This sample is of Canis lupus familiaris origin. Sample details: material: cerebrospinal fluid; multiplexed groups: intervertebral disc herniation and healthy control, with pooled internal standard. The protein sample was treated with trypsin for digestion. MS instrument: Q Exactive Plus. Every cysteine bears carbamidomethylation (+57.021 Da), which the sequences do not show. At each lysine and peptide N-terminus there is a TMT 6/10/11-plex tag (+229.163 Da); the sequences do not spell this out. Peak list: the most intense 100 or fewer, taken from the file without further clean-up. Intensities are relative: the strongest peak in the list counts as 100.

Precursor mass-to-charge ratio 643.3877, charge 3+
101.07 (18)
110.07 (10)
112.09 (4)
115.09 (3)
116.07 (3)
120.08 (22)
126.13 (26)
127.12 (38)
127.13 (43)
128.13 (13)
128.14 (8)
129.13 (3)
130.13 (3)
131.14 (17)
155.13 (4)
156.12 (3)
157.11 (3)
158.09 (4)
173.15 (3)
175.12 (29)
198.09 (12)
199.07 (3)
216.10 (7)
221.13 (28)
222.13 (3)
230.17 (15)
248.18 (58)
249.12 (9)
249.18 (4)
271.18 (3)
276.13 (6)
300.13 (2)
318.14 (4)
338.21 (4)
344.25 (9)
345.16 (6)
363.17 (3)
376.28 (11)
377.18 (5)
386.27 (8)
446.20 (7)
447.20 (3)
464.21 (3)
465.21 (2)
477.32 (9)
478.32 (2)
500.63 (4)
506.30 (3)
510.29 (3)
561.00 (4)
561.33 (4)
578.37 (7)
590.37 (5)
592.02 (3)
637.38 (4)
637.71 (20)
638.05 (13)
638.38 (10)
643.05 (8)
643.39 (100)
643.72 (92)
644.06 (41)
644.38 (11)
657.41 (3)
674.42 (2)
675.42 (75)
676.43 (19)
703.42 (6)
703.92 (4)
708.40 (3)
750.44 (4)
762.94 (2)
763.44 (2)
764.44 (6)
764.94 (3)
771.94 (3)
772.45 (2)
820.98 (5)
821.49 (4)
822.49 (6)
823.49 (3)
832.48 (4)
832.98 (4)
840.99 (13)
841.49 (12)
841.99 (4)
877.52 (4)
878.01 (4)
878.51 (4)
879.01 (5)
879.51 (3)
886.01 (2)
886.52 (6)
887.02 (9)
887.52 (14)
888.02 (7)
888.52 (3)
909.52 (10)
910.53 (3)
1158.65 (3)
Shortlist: no confident match
Observed mass: 1927.141 Da